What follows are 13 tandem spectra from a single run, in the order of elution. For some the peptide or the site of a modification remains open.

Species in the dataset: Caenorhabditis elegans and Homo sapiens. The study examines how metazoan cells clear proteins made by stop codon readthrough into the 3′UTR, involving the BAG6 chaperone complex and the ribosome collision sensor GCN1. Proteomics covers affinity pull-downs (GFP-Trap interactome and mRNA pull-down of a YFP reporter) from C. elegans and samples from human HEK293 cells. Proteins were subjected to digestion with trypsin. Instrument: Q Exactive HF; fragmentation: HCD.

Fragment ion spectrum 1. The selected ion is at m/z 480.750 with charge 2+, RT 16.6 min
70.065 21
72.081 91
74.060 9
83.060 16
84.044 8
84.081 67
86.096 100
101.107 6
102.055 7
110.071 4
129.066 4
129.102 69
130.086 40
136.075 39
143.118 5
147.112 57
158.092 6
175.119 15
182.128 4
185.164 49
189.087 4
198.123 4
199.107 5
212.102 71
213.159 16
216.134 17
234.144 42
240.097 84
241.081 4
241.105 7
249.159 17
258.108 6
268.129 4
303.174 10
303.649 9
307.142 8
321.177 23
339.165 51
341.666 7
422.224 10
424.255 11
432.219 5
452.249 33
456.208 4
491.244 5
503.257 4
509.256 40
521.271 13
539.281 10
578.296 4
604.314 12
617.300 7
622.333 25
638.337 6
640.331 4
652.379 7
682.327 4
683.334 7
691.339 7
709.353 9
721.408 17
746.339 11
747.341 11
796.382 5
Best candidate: QE[Dehydrated]VISTSSK
Match confidence: 0.85
Other candidates: another sequence or form [0.15]
Modified residues: dehydration on E2 | Protein: Small ribosomal subunit protein RACK1 (RACK1, P63244) | Residues: 272-280
Peak annotations: {"y1": 147.112, "y2": 234.144, "y3": 321.177, "y4": 422.224, "y5": 509.256, "y6": 622.333, "y7": 721.408, "b2": 240.097, "b3": 339.165, "b4": 452.249, "b5": 539.281, "b6": 640.331, "y1-H2O": 129.102, "y1-NH3": 130.086, "y2-H2O": 216.134, "y5-H2O": 491.244, "b5-H2O": 521.271, "b7-H2O": 709.353, "b8-H2O": 796.382, "a2": 212.102, "a4": 424.255, "internal-VI-CO": 185.164, "internal-ST": 189.087, "internal-VI": 213.159, "Imm-V": 72.081, "Imm-T": 74.060, "Imm-Q-NH3": 84.044, "Imm-K-NH3": 84.081, "Imm-L/I": 86.096, "Imm-K": 101.107}

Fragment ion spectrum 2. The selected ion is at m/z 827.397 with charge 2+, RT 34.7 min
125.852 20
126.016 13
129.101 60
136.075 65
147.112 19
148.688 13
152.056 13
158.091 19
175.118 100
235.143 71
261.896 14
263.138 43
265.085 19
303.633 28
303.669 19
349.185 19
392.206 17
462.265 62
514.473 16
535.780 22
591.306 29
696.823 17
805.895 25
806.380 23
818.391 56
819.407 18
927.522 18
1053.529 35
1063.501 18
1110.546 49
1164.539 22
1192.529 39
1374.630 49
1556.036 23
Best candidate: unassigned

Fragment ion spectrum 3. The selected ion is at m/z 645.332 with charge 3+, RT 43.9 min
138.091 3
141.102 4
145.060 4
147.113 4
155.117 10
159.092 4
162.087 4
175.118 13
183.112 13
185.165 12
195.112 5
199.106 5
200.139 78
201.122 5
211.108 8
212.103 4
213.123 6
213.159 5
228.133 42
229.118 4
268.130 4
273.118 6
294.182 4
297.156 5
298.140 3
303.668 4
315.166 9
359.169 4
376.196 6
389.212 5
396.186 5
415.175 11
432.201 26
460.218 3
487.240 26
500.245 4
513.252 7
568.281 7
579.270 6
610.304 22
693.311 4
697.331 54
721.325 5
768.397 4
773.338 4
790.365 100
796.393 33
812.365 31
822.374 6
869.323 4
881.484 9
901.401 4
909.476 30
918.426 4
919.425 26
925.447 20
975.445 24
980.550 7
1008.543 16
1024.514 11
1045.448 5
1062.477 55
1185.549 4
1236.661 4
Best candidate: ARPQDEVLVIDSPHNSR via the M+1 peak
Match confidence: 0.99
Modified residues: none | Protein: Zinc finger CCHC domain-containing protein 12 (ZCCHC12, Q6PEW1) | Residues: 299-315
Peak annotations: {"y1": 175.118, "y3": 376.196, "y4": 513.252, "y5": 610.304, "y7": 812.365, "y8": 925.447, "y9": 1024.514, "b5": 568.281, "b6": 697.331, "b7": 796.393, "b8": 909.476, "b9": 1008.543, "b11": 1236.661, "y3-NH3": 359.169, "a7": 768.397, "a8": 881.484, "a9": 980.550}

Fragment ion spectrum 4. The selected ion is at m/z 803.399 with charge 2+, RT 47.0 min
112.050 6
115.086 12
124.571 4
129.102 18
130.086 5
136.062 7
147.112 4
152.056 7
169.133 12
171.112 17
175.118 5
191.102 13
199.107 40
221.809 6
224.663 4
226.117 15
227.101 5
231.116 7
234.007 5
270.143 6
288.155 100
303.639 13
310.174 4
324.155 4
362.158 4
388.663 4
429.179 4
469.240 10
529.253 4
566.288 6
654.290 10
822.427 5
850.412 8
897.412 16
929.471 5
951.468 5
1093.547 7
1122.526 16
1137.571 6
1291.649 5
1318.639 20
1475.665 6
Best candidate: GGKPEPP[Oxidation]AM[Oxidation]PQPVPTA
Match confidence: 0.35
Other candidates: another sequence or form [0.65]
Peak annotations: {"y2": 191.102, "y3": 288.155, "y11": 1137.571, "b5": 469.240, "b6": 566.288, "b9": 897.412, "b11": 1122.526, "b13": 1318.639, "y3-H2O": 270.143, "b3-NH3": 226.117, "internal-PT-CO": 171.112, "internal-PT": 199.107, "internal-PE": 227.101, "internal-PEP": 324.155, "internal-PP[Oxidation]AM[Oxidation]": 429.179, "internal-PP[Oxidation]AM[Oxidation]PQ": 654.290}

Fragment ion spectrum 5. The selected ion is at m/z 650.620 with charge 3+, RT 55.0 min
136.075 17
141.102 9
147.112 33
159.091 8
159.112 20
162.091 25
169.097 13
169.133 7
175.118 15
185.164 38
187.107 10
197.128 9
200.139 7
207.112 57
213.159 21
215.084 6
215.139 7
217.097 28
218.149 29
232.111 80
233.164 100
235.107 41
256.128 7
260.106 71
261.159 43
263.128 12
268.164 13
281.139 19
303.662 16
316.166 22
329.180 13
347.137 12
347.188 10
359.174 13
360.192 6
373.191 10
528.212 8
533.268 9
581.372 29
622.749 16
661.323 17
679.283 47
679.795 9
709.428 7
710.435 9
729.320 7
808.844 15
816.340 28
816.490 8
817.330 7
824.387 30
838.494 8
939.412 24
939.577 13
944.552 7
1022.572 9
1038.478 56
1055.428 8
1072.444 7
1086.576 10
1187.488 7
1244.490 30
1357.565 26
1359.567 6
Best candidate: FSVC[Carbamidomethyl]VLGDQQH[Carbamidomethyl]C[Carbamidomethyl]DEAK
Match confidence: 0.70
Other candidates: FSVC[Carbamidomethyl]VLGDQQHC[Carbamidomethyl]D[Carbamidomethyl]EAK [0.05]; another sequence or form [0.25]
The peaks do not settle the modification site.
Peak annotations for the first candidate: {"y1": 147.112, "y2": 218.149, "y3": 347.188, "y6": 816.340, "y8": 1072.444, "y9": 1187.488, "y10": 1244.490, "y10^2": 622.749, "y11": 1357.565, "y11^2": 679.283, "y13^2": 808.844, "b2": 235.107, "y2-H2O": 200.139, "y3-H2O": 329.180, "y8-NH3": 1055.428, "y8-NH3^2": 528.212, "b2-H2O": 217.097, "b3-H2O": 316.166, "a2": 207.112, "internal-SVC[Carbamidomethyl]": 347.137, "internal-VC[Carbamidomethyl]V": 359.174, "internal-C[Carbamidomethyl]VL": 373.191}

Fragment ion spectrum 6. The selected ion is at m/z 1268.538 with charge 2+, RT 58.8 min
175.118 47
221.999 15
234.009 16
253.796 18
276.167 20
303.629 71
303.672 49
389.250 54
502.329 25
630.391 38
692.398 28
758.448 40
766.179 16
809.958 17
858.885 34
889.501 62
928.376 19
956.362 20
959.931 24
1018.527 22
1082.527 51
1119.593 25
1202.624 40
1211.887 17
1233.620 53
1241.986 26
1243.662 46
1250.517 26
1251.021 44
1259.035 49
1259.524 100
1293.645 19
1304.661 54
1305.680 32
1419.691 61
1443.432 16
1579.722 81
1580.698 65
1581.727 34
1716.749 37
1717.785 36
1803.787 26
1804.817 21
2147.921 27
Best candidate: EETEENSHC[Carbamidomethyl]DANTEMQQILTR via the M+1 peak
Match confidence: 0.99
Modified residues: carbamidomethylation on C9 | Protein: Nucleolar GTP-binding protein 2 (GNL2, Q13823) | Residues: 508-528
Peak annotations: {"y1": 175.118, "y2": 276.167, "y3": 389.250, "y4": 502.329, "y5": 630.391, "y6": 758.448, "y7": 889.501, "y8": 1018.527, "y9": 1119.593, "y10": 1233.620, "y11": 1304.661, "y12": 1419.691, "y13": 1579.722, "y14": 1716.749, "y14^2": 858.885, "y15": 1803.787, "b8": 956.362, "parent-H2O^2": 1259.035, "parent-NH3^2": 1259.524}

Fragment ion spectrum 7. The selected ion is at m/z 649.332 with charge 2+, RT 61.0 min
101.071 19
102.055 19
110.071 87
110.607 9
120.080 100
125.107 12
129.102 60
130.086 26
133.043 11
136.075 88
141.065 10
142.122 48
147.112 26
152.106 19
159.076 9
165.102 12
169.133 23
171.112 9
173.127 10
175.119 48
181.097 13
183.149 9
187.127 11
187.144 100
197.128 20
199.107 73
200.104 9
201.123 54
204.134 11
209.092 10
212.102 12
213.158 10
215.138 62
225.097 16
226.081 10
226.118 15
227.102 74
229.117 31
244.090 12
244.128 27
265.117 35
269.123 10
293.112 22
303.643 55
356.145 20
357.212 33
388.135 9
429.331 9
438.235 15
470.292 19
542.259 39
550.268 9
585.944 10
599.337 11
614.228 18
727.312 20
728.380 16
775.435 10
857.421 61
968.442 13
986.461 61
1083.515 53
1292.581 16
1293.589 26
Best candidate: LTPEEEEILN[Ammonia-loss]K
Match confidence: 0.75
Other candidates: another sequence or form [0.25]
Peak annotations: {"y1": 147.112, "y2": 244.128, "y3": 357.212, "y4": 470.292, "y5": 599.337, "y6": 728.380, "y7": 857.421, "y8": 986.461, "y9": 1083.515, "y9^2": 542.259, "b2": 215.138, "y1-H2O": 129.102, "y1-NH3": 130.086, "y2-H2O": 226.118, "y2-NH3": 227.102, "y8-H2O": 968.442, "b2-H2O": 197.128, "a2": 187.144, "internal-PEE": 356.145, "internal-EEE": 388.135, "internal-PEEEE": 614.228, "internal-PEEEEI": 727.312, "Imm-E": 102.055}

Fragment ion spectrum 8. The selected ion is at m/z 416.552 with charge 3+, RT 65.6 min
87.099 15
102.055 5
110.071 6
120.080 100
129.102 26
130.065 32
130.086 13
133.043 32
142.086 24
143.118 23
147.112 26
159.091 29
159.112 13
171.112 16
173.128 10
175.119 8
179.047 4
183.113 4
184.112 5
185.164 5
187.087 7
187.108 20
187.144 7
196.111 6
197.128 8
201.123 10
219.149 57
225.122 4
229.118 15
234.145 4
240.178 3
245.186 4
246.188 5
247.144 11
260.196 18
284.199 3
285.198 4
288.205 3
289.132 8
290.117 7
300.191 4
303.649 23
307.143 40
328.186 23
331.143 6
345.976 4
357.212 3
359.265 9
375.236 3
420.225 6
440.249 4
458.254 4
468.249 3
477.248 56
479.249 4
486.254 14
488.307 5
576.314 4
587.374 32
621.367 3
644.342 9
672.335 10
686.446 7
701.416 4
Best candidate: K[Carboxymethyl]LGEWVGLC[Carbamidomethyl]K
Match confidence: 0.75
Other candidates: another sequence or form [0.25]
Peak annotations: {"y1": 147.112, "y2": 307.143, "y3": 420.225, "y4": 477.248, "y5": 576.314, "b2": 300.191, "b3": 357.212, "b4": 486.254, "b5": 672.335, "y1-H2O": 129.102, "y1-NH3": 130.086, "y2-H2O": 289.132, "y2-NH3": 290.117, "b2-NH3^2": 142.086, "b4-H2O": 468.249, "a1": 159.112, "a5": 644.342, "internal-GLC[Carbamidomethyl]": 331.143, "Imm-E": 102.055, "Imm-C(cam)": 133.043, "Imm-W": 159.091}

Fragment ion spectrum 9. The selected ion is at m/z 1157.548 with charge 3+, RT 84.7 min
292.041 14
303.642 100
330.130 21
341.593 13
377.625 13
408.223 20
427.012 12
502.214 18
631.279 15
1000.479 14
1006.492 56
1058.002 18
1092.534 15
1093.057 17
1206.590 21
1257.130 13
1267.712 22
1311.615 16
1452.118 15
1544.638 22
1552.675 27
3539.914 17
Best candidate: AEEATEAQEVVEATPEGAC[Carbamidomethyl]TEPREPPGLIFNK via the M+1 peak
Match confidence: 0.55
Other candidates: another sequence or form [0.45]
Peak annotations: {"y3": 408.223, "y11": 1267.712, "y18^2": 1006.492, "y20^2": 1092.534, "y22^2": 1206.590, "b3": 330.130, "b5": 502.214}

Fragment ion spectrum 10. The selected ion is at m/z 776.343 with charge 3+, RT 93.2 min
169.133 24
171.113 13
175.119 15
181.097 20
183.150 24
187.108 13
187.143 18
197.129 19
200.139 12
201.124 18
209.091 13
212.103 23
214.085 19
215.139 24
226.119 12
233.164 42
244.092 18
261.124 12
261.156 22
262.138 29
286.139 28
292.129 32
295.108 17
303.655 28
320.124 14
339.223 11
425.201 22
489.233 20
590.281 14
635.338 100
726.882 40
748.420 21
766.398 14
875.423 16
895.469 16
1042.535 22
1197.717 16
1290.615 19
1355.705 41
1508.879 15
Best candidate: YQTDC[Carbamidomethyl]APNNGYFM[Oxidation]IPLYDK via the M+1 peak
Match confidence: 0.85
Other candidates: another sequence or form [0.15]
Modified residues: carbamidomethylation on C5 and oxidation on M13
Peak annotations: {"y2": 262.138, "y3": 425.201, "y5": 635.338, "y6": 748.420, "y7": 895.469, "y8": 1042.535, "b2": 292.129, "internal-PLYD": 489.233}

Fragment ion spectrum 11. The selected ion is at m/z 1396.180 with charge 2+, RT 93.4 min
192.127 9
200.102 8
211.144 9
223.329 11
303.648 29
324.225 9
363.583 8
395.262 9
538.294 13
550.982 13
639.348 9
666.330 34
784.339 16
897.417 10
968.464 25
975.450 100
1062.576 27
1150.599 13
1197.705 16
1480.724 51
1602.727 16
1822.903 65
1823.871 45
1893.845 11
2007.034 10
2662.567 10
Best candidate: AGSNEDPILAPSGTPPPTIPPDETFGGR via the M+1 peak
Match confidence: 0.60
Other candidates: another sequence or form [0.40]
Peak annotations: {"y6": 666.330, "y9": 975.450, "y14": 1480.724, "y18": 1822.903, "y20": 2007.034, "b8": 784.339, "b9": 897.417, "b10": 968.464, "internal-PI": 211.144, "internal-PIL": 324.225, "internal-PILA": 395.262}

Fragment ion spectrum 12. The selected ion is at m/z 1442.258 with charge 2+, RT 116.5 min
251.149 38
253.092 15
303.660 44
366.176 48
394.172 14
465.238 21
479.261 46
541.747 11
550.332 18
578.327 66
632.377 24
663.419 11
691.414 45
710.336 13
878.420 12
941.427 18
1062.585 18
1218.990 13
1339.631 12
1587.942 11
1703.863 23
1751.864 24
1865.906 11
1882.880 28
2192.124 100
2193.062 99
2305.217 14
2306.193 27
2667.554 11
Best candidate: LHDLVLPLVMGVQQGEVLGSSPYTSSR via the M+1 peak
Match confidence: 0.90
Modified residues: none | Protein: Proline-, glutamic acid- and leucine-rich protein 1 (PELP1, Q8IZL8) | Residues: 548-574
Peak annotations: {"y6": 710.336, "y9": 941.427, "y13": 1339.631, "y17": 1751.864, "y18": 1882.880, "y21": 2192.124, "y22": 2305.217, "b2": 251.149, "b3": 366.176, "b4": 479.261, "b5": 578.327, "b6": 691.414, "y18-NH3": 1865.906, "a5": 550.332, "a6": 663.419, "internal-HD": 253.092}

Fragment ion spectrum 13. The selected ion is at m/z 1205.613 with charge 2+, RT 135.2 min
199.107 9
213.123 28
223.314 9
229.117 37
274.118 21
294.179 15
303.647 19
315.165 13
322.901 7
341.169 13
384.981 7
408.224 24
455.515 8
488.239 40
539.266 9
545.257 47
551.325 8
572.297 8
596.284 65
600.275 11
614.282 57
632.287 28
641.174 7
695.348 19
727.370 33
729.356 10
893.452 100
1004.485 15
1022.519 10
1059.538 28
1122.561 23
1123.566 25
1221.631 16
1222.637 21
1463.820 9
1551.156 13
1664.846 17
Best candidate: LLDFGSLSN[Deamidated]LQVTQPTVGMNFK
Match confidence: 0.60
Other candidates: LLDFGSLSNLQ[Deamidated]VTQPTVGMNFK [0.25]
The peaks do not settle the modification site.
Protein: Small ribosomal subunit protein eS17 (RPS17, P08708) | Residues: 108-129
Peak annotations for the first candidate: {"y2": 294.179, "y3": 408.224, "y4": 539.266, "y5": 596.284, "y6": 695.348, "y8": 893.452, "y10": 1122.561, "y11": 1221.631, "y15": 1664.846, "y9-NH3": 1004.485, "y10+i": 1123.566, "y11+i": 1222.637}